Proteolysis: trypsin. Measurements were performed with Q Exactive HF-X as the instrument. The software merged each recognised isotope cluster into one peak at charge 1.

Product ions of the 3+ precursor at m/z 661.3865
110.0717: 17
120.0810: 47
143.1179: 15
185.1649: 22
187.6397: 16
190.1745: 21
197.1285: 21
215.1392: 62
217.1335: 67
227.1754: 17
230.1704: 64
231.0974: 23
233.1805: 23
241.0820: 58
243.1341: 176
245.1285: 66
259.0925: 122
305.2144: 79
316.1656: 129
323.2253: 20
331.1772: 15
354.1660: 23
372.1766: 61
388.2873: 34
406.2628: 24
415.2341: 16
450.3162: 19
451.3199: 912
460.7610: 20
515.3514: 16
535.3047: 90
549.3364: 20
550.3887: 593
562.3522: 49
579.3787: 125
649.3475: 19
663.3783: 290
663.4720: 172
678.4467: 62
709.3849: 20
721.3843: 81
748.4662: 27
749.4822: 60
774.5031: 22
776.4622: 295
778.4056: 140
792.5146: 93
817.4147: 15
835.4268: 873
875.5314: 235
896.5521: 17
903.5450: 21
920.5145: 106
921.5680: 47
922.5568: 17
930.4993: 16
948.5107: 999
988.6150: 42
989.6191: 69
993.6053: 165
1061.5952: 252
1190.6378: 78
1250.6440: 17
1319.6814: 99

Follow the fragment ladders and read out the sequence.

Converting the precursor at m/z 661.3865 (3+) to neutral mass gives 1981.138 Da.

y series, C-terminal end first, starting from the mass of water plus a proton (19.018):
y1 451.3199: +432.3021 = K(+304.21)
y2 550.3887: +99.0688 = V
y3 663.4720: +113.0833 = L/I
y4 792.5146: +129.0426 = E
How far from the last y ion to MH+? 1189.63 = residues left unassigned

With a proton (1.007) as the starting point, the b ladder from the N-terminus reads:
b1 406.2628: +405.2555 = T with the terminal +304.21
b2 535.3047: +129.0419 = E
b3 721.3843: +186.0796 = W
b4 778.4056: +57.0213 = G
b5 835.4268: +57.0212 = G
b6 948.5107: +113.0839 = L/I
b7 1061.5952: +113.0845 = L/I
b8 1190.6378: +129.0426 = E
b9 1319.6814: +129.0436 = E
Taking water and the last b ion from MH+ leaves 644.45 = residues left unassigned

Matched to [TMTpro]-TEWGGLLEELVK[TMTpro], 1981.138 Da calc. The steps do not tell L from I, so the letters chosen there are not shown by the ladders.

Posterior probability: 0.99
Fragment ions:
451.3199 y1
550.3887 y2
663.4720 y3
792.5146 y4
406.2628 b1
535.3047 b2
721.3843 b3
778.4056 b4
835.4268 b5
948.5107 b6
1061.5952 b7
1190.6378 b8
1319.6814 b9
774.5031 y4-H2O
903.5450 y5-H2O
817.4147 b5-H2O
930.4993 b6-H2O
920.5145 a6
215.1392 internal LE-CO
227.1754 internal LL
231.0974 internal EE-CO
241.0820 internal EE-H2O
243.1341 internal LE
259.0925 internal EE
354.1660 internal LEE-H2O
372.1766 internal LEE
305.2144 cleaved tag